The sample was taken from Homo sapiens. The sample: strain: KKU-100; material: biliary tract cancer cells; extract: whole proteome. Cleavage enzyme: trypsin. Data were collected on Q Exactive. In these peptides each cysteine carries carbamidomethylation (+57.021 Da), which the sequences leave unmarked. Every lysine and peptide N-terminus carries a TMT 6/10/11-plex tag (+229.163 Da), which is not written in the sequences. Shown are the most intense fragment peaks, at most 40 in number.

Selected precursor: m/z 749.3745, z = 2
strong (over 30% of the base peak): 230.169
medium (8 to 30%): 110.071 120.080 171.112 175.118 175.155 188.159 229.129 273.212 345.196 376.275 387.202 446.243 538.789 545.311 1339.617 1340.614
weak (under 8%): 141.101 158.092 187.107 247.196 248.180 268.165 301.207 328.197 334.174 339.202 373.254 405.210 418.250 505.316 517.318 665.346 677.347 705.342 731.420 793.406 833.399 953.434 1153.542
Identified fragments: 376.275 [y1 +K], 505.316 [y2 +E], 665.346 [y3 +C], 793.406 [y4 +Q], 953.434 [y5 +C], 1153.542 [y7 +TV], 345.196 [b1 +D], 446.243 [b2 +T], 545.311 [b3 +V], 705.342 [b4 +C], 833.399 [b5 +Q], 418.250 [a2], 517.318 [a3], 677.347 [a4], 230.169 [intact tag]
Peptide call: DTVCQCEK, confident, 99%
Theoretical neutral mass: 1496.7369 Da | Error: -1.6 ppm | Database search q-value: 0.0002 | From protein: Tumor necrosis factor receptor superfamily member 10D (TNFRSF10D, Q9UBN6) | Residues: 136-143 | Measured neutral mass: 1496.734 Da | Stretches of unproven order: none